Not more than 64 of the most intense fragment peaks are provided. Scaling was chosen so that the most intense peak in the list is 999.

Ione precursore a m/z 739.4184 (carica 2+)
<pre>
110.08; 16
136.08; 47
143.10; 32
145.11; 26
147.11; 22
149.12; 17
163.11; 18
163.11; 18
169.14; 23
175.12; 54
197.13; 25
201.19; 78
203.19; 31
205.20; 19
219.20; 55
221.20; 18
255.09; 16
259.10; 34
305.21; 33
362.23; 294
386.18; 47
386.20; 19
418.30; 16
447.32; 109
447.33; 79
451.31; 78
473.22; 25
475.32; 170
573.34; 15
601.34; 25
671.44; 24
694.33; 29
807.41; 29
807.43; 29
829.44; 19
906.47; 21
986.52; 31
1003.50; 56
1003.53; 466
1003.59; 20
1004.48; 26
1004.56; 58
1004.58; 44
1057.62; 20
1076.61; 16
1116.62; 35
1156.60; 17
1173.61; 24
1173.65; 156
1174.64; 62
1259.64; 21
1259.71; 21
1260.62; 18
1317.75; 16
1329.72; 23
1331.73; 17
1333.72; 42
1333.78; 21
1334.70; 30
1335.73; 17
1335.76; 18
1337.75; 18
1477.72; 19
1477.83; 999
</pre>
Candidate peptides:
- [+304.2054]-GIPVLGFSPMR (99%)
Mods: an iTRAQ 8-plex tag on the N-terminus | Molecular formula: C61[13C]7H112N17[15N]O16S | Calculated monoisotopic mass: 1476.8430 Da | Precursor mass error: -14.0 ppm | Explained intensity: 34% | Species: Arachis hypogaea | Order taken from the database: G6-R11
Peak annotations: y6 694.33; y7 807.41; y8 906.47; y9 1003.53; y10 1116.62; b1 362.23; b2 475.32; b4 671.44; y3-NH3 386.18; y4-NH3 473.22; y9-NH3 986.52; b8-H2O 1057.62; a2 447.32; tag ion 305.21

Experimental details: In terms of species, the sample is from Arachis hypogaea. Sample conditions: run type: fraction series; material: shell; extract: high-pH reversed-phase peptide fraction; itraq channels: mixed treatment conditions. Digest: trypsin. The peptides were measured on TripleTOF 5600.